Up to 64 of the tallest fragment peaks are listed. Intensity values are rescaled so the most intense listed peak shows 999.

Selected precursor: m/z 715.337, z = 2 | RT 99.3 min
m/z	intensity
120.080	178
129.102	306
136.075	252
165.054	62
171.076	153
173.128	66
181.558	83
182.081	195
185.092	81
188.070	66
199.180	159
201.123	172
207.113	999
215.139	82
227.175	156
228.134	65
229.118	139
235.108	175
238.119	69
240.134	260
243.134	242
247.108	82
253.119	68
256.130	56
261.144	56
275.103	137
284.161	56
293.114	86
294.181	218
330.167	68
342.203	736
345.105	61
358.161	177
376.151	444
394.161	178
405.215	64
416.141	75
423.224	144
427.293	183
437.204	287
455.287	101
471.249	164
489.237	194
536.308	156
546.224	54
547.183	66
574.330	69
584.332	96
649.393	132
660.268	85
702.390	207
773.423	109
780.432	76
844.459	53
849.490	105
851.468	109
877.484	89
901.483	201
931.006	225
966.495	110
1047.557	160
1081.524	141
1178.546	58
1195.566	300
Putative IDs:
1) SFNDDAMLIEKF (near certain)
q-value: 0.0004
Source protein: Methylcrotonoyl-CoA carboxylase subunit alpha, mitochondrial (MCCC1, Q96RQ3)
Precursor neutral mass: 1428.659 Da
Peptide ends: one end was not made by the enzyme
Stretches of unproven order: S1-F2, K11-F12
Fragment matches: immonium F = 120.080, a2+ = 207.113, b2+ = 235.108, y2+ = 294.181, internal NDD = 345.105, y3-H2O+ = 405.215, internal NDDA = 416.141, y3+ = 423.224, y4+ = 536.308, y5+ = 649.393, y6+ = 780.432, y7+ = 851.468, y8+ = 966.495, y9+ = 1081.524, y10-NH3+ = 1178.546, y10+ = 1195.566

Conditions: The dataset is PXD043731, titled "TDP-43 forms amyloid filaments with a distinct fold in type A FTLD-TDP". Species of origin: Homo sapiens. Proteins were subjected to digestion with chymotrypsin. Tandem mass spectra were obtained on Orbitrap Eclipse by means of HCD fragmentation.